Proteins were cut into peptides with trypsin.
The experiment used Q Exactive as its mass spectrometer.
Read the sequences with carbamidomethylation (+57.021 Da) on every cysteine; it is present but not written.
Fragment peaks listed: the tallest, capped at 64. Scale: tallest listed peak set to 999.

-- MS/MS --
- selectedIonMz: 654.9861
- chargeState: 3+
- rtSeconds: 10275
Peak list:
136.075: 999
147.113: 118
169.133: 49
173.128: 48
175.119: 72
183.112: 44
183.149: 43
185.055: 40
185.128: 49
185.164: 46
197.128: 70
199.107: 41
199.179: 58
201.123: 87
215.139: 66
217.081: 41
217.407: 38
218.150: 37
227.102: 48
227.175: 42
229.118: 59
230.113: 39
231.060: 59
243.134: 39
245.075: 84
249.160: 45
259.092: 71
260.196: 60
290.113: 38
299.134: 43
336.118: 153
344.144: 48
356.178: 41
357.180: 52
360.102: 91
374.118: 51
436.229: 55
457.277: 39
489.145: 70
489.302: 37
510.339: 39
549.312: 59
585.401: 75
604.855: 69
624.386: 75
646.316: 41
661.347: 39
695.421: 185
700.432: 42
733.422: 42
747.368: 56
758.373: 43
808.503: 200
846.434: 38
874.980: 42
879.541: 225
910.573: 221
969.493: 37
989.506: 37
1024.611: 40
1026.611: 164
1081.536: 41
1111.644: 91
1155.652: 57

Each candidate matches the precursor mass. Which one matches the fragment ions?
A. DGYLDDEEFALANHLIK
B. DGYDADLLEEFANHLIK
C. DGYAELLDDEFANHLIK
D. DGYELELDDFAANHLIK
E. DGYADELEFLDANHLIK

It's A: DGYLDDEEFALANHLIK. Matches (b and y ions) = 10 for A, 6 for B, 6 for C, 6 for D and 6 for E.

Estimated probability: 99%
Explained peaks: imm Y 136.075; y1+ 147.113; AL internal 185.128; LI-CO internal 199.179; LD-CO internal 201.123; DE-CO internal 217.081; LI internal 227.175; LD internal 229.118; DD internal 231.060; DE internal 245.075; EE internal 259.092; y2+ 260.196; b3+ 336.118; LDD internal 344.144; DDE internal 360.102; DEE internal 374.118; LANH internal 436.229; DDEE internal 489.145; y4+ 510.339; y5+ 624.386; y6+ 695.421; y7+ 808.503; y8+ 879.541; y9+ 1026.611; y10+ 1155.652